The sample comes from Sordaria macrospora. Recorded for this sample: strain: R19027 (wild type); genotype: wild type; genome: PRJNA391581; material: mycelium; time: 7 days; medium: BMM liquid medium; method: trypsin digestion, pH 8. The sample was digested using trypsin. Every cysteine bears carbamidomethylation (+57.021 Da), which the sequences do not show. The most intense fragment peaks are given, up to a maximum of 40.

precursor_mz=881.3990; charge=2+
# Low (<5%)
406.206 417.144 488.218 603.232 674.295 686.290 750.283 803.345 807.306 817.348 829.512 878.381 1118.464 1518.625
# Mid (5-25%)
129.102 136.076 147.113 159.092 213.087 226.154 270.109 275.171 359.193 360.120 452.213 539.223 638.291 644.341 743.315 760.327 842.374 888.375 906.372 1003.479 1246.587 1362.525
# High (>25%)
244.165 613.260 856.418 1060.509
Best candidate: VGPDM[Oxidation]WGFPDWVDPK (prob. 0.99)
Formula: C83H112N18O23S | Intensity explained: 83% | Backbone bonds with an ion: 9 of 14 | Source protein: Uncharacterized protein (SMACR_02037, A0A8S8ZXK6) | Protein positions: 183-197 | Protein's organism: Sordaria macrospora | Neutral mass: 1760.783 Da | Order taken from the database: V1-G2, P3-M5, P9-D10, W11-V12
What each peak is: {"147.11": "y1", "244.17": "y2", "359.19": "y3", "644.34": "y5", "856.42": "y7", "1003.48": "y8", "1060.51": "y9", "1246.59": "y10", "803.35": "y13++", "906.37": "b8", "1118.46": "b10", "1518.63": "b13", "452.21": "b5-CH4SO", "638.29": "b6-CH4SO", "888.38": "b8-H2O", "129.10": "a2", "226.15": "a3", "878.38": "a8", "213.09": "int. PD", "270.11": "int. GPD", "360.12": "int. PDM[Oxidation]", "417.14": "int. GPDM[Oxidation]", "613.26": "int. PDWVD", "159.09": "immonium W"}